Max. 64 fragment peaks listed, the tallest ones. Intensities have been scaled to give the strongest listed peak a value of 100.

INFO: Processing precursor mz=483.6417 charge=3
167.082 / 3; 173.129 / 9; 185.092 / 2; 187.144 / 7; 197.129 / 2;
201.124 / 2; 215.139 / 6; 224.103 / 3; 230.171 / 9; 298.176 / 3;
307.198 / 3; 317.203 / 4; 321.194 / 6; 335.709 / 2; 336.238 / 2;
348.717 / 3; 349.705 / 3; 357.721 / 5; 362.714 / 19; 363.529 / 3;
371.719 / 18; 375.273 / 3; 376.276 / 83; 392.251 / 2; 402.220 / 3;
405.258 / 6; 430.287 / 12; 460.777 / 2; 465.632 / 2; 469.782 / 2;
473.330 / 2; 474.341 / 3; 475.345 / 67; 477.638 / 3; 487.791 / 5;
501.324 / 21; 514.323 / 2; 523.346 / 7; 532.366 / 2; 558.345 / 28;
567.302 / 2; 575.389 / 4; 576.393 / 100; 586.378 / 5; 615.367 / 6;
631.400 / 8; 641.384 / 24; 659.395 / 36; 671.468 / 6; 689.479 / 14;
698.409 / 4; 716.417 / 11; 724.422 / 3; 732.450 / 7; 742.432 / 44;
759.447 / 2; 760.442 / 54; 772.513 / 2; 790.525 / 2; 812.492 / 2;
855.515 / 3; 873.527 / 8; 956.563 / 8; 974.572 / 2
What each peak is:
* 173.129 = TV-CO internal
* 187.144 = TL-CO internal
* 197.129 = TL-H2O internal
* 201.124 = TV internal
* 215.139 = TL internal
* 230.171 = tag ion
* 317.203 = b(1)
* 336.238 = y(4)-H2O++
* 376.276 = y(1)
* 430.287 = b(2)
* 473.330 = a(3)
* 475.345 = y(2)
* 477.638 = p-H2O+++
* 501.324 = b(3)
* 558.345 = b(4)
* 576.393 = y(3)
* 631.400 = a(5)
* 641.384 = b(5)-H2O
* 659.395 = b(5)
* 671.468 = y(4)-H2O
* 689.479 = y(4)
* 732.450 = a(6)
* 742.432 = b(6)-H2O
* 760.442 = b(6)
* 772.513 = y(5)-H2O
* 790.525 = y(5)
* 855.515 = b(7)-H2O
* 873.527 = b(7)
* 956.563 = b(8)-H2O
* 974.572 = b(8)
First choice: [TMT6plex]-SLAGTTLTVK[TMT6plex]
Confidence: 99%
Close rivals: -
PTMs: a TMT 6/10/11-plex tag on the N-terminus and a TMT 6/10/11-plex tag on K10; Chemical formula: C59[13C]8H119N13[15N]2O19; Mass error: +1.2 ppm; Share of listed intensity explained: 79%; Observed mass: 1447.903 Da; Specificity: one end was not made by the enzyme; Order taken from the database: none

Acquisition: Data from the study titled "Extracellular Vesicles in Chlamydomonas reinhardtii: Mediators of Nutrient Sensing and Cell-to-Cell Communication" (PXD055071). This one is from Chlamydomonas reinhardtii. Recorded for this sample: material: extracellular vesicles from culture medium. Digest: trypsin. The fragmentation method was HCD, and the measurements were made on Orbitrap Fusion.